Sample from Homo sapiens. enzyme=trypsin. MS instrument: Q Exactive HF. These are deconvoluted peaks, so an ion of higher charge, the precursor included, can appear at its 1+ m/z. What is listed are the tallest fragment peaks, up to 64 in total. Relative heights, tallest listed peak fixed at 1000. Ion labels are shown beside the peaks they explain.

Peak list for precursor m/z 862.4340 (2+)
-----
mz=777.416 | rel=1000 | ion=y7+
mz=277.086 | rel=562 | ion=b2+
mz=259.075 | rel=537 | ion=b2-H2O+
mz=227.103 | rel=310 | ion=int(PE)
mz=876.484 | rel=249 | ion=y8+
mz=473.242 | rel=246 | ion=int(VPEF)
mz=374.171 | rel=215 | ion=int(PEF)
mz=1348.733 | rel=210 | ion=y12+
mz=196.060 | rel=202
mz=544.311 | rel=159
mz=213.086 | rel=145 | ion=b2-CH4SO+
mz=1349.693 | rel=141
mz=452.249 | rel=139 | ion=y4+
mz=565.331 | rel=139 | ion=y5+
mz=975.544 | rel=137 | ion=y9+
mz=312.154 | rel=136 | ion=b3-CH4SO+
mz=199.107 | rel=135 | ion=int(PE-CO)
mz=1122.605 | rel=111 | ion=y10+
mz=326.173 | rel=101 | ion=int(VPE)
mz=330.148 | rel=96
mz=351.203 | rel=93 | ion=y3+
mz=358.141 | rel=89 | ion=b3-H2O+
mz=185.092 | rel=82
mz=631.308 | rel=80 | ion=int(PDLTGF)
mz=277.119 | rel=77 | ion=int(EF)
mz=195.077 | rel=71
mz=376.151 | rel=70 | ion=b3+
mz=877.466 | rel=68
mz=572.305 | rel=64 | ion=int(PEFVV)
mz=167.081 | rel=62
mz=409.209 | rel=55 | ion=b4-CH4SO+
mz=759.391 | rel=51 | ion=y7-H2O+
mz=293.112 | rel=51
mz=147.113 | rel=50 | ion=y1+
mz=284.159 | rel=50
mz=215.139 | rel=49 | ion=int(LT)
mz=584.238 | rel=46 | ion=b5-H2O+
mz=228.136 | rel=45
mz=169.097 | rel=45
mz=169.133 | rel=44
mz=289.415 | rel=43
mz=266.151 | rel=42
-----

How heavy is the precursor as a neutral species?
That works out to 1722.853 Da: (m/z − 1.00728) × 2.

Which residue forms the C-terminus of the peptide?
The residue is lysine (K).

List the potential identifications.
EM(ox)VPEFVVPDLTGFK - 0.99

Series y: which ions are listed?
y1, y3, y4, y5, y7, y8, y9, y10 and y12.

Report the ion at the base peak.
m/z 777.416, ion y7+, the last 7 residues (PDLTGFK), charge 1+.

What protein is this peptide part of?
Large ribosomal subunit protein mL41 (MRPL41, Q8IXM3), residues 55 to 69.